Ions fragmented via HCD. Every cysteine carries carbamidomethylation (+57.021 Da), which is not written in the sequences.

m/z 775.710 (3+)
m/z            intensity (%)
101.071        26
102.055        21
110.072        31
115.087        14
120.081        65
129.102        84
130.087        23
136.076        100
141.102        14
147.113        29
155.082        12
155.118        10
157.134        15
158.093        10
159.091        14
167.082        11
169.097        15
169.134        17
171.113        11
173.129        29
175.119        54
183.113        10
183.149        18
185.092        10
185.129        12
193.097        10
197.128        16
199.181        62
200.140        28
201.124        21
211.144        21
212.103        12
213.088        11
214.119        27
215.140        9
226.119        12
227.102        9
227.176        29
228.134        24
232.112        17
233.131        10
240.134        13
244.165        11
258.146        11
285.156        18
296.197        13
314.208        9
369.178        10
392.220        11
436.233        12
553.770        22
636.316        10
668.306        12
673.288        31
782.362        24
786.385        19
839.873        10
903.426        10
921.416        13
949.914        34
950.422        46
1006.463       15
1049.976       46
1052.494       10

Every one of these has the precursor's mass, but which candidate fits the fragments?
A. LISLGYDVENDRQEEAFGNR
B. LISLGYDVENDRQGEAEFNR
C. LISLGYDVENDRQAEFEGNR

Candidate B. The b and y ion matches total 12 for A, 14 for B and 12 for C.

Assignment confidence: 99%
Peak identities: y1 175.119, y3 436.233, y5 636.316, y8 950.422, y9^2+ 553.770, y11^2+ 668.306, y13^2+ 782.362, y14^2+ 839.873, y15^2+ 921.416, y16^2+ 949.914, y17^2+ 1006.463, y18^2+ 1049.976, b2 227.176, b3 314.208, y1-17 158.093, b3-18 296.197, a2 199.181, LG internal 171.113, IS-28 internal 173.129, IS-18 internal 183.113, IS internal 201.124, SLG-18 internal 240.134, SLG internal 258.146, imm(Q) 101.071, imm(E) 102.055, imm(F) 120.081, imm(Y) 136.076